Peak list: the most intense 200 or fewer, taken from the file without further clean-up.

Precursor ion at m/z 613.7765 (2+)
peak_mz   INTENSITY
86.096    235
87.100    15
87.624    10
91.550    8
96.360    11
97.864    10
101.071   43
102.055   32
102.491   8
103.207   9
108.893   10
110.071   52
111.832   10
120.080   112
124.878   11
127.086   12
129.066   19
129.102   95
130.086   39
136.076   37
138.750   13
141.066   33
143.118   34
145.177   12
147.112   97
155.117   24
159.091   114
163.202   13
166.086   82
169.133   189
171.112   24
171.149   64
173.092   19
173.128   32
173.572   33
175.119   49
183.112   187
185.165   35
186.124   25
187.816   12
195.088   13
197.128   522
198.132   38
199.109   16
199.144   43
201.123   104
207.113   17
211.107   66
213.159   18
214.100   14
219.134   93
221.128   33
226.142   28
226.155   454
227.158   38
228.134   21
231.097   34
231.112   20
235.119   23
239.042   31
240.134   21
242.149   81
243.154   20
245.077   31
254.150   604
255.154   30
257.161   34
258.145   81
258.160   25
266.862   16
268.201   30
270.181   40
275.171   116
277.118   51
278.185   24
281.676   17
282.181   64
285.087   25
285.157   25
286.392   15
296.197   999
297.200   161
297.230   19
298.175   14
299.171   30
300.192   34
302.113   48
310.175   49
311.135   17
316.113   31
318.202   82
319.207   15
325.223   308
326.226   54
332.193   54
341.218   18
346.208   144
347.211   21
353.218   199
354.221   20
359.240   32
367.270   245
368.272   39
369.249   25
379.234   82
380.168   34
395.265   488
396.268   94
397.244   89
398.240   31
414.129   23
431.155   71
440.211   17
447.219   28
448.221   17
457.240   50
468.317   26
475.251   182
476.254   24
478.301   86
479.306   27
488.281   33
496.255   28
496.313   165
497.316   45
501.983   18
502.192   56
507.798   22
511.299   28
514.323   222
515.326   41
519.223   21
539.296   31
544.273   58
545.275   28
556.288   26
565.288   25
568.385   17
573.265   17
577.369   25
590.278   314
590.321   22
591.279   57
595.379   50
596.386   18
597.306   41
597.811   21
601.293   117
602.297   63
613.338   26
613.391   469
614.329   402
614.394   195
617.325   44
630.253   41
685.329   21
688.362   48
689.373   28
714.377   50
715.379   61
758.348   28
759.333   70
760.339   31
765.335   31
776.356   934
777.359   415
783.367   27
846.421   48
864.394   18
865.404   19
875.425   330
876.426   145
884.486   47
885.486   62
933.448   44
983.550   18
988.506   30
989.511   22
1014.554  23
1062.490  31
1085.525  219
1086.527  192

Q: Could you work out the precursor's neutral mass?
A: Evaluating 2 × (m/z − 1.00728) gives 1225.538 Da.

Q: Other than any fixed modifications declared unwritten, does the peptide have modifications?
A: Yes, this peptide carries phosphorylation on S2.

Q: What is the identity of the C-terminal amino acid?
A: Lysine, written K.

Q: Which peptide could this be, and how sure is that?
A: AS[Phospho]LVWDEAQK
Reliability: 99%

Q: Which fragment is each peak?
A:
| m/z | ion |
|---|---|
| 776.356 | y6 |
| 254.150 | b3-H3PO4 |
| 777.359 | y6+i |
| 875.425 | y7 |
| 590.278 | y5 |
| 86.096 | Imm-L/I |
| 353.218 | b4-H3PO4 |
| 475.251 | y4 |
| 876.426 | y7+i |
| 346.208 | y3 |
| 275.171 | y2 |
| 159.091 | Imm-W |
| 147.112 | y1 |
| 129.102 | y1-H2O |
| 258.145 | y2-NH3 |
| 431.155 | int. WDE |
| 759.333 | y6-NH3 |
| 591.279 | y5+i |
| 502.192 | int. WDEA |
| 457.240 | y4-H2O |
| 101.071 | Imm-Q |
| 130.086 | y1-NH3 |
| 380.168 | y6-NH3^2 |
| 257.161 | y2-H2O |
| 141.066 | b2-H3PO4 |
| 102.055 | Imm-E |
| 316.113 | int. DEA |
| 760.339 | y6-NH3+i |
| 539.296 | b5-H3PO4 |
| 239.042 | b2 |
| 255.154 | b3-H3PO4+i |
| 988.506 | y8 |
| 758.348 | y6-H2O |
| 783.367 | b7-H3PO4 |
| 476.254 | y4+i |
| 989.511 | y8+i |
| 347.211 | y3+i |
| 354.221 | b4-H3PO4+i |
| 87.100 | Imm-L/I+i |

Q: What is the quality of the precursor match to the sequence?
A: By calculation the m/z is 613.7763, which means an error of +0.3 ppm.

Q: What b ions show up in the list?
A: b2.

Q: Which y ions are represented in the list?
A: y1, y2, y3, y4, y5, y6, y7 and y8.

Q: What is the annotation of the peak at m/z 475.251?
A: m/z 475.251 is y4: the last 4 residues (EAQK), charge 1+.